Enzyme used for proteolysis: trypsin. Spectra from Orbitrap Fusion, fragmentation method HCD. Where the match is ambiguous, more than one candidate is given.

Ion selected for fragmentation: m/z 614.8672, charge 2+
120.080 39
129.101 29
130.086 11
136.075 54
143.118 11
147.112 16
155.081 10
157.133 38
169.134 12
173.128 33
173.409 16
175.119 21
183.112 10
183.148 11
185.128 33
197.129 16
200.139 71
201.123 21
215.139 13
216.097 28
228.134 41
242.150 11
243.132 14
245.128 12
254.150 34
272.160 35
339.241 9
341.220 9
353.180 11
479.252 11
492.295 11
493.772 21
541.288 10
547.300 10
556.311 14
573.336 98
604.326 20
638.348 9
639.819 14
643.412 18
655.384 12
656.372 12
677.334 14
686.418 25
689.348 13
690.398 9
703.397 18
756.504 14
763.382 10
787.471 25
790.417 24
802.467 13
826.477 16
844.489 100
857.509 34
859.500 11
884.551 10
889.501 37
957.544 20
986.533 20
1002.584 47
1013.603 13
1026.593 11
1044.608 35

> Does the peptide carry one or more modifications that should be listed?
The answer is no.

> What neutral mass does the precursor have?
It is 1227.720 Da, since (m/z − 1.00728) × 2 gives that value.

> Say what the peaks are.
* 844.49 = y(8)
* 573.34 = y(5)
* 157.13 = a(2)
* 1044.61 = y(10)
* 272.16 = b(3)
* 254.15 = b(3)-H2O
* 185.13 = b(2)
* 787.47 = y(7)
* 686.42 = y(6)
* 175.12 = y(1)
* 826.48 = y(8)-H2O
* 556.31 = y(5)-NH3
* 1026.59 = y(10)-H2O

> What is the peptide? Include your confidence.
ALSLGTIPSLTR (99%)

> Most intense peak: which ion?
m/z 844.489 corresponds to y(8), i.e. the last 8 residues (GTIPSLTR), charge 1+.